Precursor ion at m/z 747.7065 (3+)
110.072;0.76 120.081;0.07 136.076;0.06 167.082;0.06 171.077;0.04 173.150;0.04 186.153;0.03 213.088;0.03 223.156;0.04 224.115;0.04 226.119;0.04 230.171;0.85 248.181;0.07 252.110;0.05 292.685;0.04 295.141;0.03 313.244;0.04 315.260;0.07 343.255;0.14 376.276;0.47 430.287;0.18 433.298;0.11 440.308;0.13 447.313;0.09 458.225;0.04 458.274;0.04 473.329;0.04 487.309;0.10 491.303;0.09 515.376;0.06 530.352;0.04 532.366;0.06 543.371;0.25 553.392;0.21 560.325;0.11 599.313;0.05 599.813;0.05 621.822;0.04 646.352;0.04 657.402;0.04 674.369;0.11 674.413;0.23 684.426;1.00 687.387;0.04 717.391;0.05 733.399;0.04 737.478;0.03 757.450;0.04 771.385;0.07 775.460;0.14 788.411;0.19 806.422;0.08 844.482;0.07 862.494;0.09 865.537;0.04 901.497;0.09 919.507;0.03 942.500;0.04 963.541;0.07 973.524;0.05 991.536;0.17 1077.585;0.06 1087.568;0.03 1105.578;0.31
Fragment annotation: y1 = 376.276, y2 = 491.303, b1 = 343.255, b2 = 430.287, b3 = 543.371, b4 = 674.413, b5 = 775.460, b6 = 862.494, b7 = 991.536, b8 = 1105.578, b9(2+) = 621.822, y3-98 = 560.325, y4-98 = 674.369, y5-98 = 788.411, y6-98 = 901.497, b5-18 = 757.450, b6-18 = 844.482, b7-18 = 973.524, b8-18 = 1087.568, a1 = 315.260, a3 = 515.376, a7 = 963.541, a8 = 1077.585, NH-28 internal = 224.115, NH internal = 252.110, imm H = 110.072, tag ion = 230.171
Match: [+229.1629]-LSIMTSENHLNNS[+79.9663]DK[+229.1629] (confidence 99%)
PTMs: a TMT 6/10/11-plex tag on the N-terminus, phosphorylation on S13 and a TMT 6/10/11-plex tag on K15
Molecular formula: C85[13C]8H156N23[15N]2O34PS
Precursor mass error: +2.8 ppm
Cleavages seen: 11 of 14
Order not fixed by the main ion series: L10-S13

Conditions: Sample from Mus musculus. Recorded for this sample: strain: C57BL/6J; material: pancreatic islets.